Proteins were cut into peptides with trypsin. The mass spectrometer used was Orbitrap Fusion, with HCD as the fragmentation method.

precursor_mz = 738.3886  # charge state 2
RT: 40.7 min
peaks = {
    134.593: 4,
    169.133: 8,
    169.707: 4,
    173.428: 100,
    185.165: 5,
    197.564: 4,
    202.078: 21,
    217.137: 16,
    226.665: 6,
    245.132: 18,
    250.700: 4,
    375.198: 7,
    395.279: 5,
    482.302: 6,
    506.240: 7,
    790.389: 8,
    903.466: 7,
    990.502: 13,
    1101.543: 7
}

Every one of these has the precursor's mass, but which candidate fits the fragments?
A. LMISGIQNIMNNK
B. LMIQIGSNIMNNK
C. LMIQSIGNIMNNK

Answer: C, LMIQSIGNIMNNK. b and y ions with a match: 3 for A, 4 for B and 6 for C.

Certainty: secure, 99%
Annotation:
m/z 375.20: y3 +NNK
m/z 506.24: y4 +M
m/z 790.39: y7 +GNI
m/z 903.47: y8 +I
m/z 990.50: y9 +S
m/z 245.13: b2 +LM
m/z 1101.54: y10-NH3
m/z 217.14: a2